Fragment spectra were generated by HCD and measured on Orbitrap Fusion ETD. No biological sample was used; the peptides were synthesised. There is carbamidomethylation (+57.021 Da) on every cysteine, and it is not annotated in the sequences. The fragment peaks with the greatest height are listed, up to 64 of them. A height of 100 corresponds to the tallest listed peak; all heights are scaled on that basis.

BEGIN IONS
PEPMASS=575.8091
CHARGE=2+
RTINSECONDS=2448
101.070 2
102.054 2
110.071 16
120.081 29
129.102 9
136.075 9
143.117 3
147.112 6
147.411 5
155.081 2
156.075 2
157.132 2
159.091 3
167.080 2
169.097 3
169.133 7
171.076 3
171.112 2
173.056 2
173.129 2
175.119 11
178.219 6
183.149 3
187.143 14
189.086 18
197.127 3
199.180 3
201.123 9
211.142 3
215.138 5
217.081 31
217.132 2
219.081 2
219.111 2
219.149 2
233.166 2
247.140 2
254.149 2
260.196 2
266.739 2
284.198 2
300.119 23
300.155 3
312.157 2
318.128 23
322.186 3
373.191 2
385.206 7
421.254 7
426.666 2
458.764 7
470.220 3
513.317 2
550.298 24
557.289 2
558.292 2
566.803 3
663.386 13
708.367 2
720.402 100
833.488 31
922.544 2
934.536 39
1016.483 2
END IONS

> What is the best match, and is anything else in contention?
SETLGIEVFR [very high]

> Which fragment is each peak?
  102.054 imm. E
  120.081 imm. F
  143.117 internal LG-CO
  171.112 internal LG
  175.119 y1
  187.143 internal TL-CO
  189.086 a2
  197.127 internal TL-H2O
  215.138 internal TL
  217.081 b2
  219.149 internal VF-CO
  247.140 internal VF
  284.198 internal LGI
  300.119 b3-H2O
  300.155 internal GIE
  318.128 b3
  322.186 y2
  421.254 y3
  458.764 y8-H2O++
  470.220 b5-H2O
  550.298 y4
  566.803 prec-H2O++
  663.386 y5
  720.402 y6
  833.488 y7
  934.536 y8

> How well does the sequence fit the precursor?
m/z (calc) = 575.8088; error = +0.6 ppm.

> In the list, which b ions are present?
b2 and b3.